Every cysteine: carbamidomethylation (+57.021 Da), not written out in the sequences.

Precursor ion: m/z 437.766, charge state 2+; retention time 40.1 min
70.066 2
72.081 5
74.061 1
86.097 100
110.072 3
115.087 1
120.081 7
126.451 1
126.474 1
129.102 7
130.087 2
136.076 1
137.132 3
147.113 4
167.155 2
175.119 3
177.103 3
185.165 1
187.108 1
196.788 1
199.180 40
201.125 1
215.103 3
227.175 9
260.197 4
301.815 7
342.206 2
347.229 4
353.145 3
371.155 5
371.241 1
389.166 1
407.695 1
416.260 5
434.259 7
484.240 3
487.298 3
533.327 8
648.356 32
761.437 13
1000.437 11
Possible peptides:
1. ILDVSSLK, probability 99%
PTMs: none | Formula: C39H71N9O13 | Explained intensity: 77% | Bond coverage: 7 of 7 | Source protein: Exonuclease domain-containing protein (SMACR_04220, A0A8S8ZS79) | Species: Sordaria macrospora | Observed mass: 873.517 Da | Stretches of unproven order: none
Assignments: 86.097: imm L/I, 199.180: a2, 648.356: y6, 761.437: y7, 227.175: b2, 533.327: y5, 434.259: y4, 129.102: y1-H2O, 72.081: imm V, 147.113: y1, 260.197: y2, 347.229: y3, 215.103: int DV, 130.087: y1-NH3, 342.206: b3, 389.166: int DVSS, 201.125: int SL, 187.108: int VS

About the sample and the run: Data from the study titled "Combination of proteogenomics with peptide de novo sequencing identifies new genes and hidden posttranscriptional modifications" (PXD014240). In terms of species, the sample is from Sordaria macrospora. Mycelium ground in liquid nitrogen, buffer extraction, ethanol precipitation, trypsin or GluC digestion; fractionated peptides on Ultimate 3000 nanoLC with Q Exactive HF, or unfractionated on Orbitrap Fusion Lumos for label-free quantification and PRM; PEAKS searches. Protease: trypsin.